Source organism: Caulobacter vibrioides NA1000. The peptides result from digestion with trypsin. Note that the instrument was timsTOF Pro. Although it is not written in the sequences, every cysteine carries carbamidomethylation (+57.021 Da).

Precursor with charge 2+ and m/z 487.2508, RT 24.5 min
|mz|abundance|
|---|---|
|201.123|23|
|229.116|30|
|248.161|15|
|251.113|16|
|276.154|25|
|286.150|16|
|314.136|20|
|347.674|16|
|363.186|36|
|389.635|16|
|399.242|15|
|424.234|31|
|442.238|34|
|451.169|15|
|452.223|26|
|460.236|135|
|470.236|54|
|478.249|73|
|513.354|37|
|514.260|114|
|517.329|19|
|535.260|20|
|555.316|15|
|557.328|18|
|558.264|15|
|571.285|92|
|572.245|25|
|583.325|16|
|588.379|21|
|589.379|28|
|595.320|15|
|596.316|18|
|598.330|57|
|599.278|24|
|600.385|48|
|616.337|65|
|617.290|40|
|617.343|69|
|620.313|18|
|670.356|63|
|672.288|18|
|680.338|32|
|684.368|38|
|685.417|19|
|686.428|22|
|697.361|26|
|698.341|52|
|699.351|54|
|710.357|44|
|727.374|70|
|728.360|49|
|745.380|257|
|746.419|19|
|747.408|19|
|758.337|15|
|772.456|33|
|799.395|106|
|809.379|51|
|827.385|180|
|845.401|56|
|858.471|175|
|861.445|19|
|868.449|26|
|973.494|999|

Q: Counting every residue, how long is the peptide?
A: Peptide length = 8 residues.

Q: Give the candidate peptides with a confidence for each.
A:
1. DLERPSEK [99%]

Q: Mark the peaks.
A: 201.123 -> a2 | 229.116 -> b2 | 276.154 -> y2 | 314.136 -> internal-PSE | 363.186 -> y3 | 460.236 -> y4 | 470.236 -> internal-ERPS | 478.249 -> precursor-18^2 | 514.260 -> b4 | 598.330 -> y5-18 | 616.337 -> y5 | 680.338 -> b6-18 | 698.341 -> b6 | 727.374 -> y6-18 | 728.360 -> y6-17 | 745.380 -> y6 | 799.395 -> a7 | 809.379 -> b7-18 | 827.385 -> b7 | 858.471 -> y7 | 973.494 -> precursor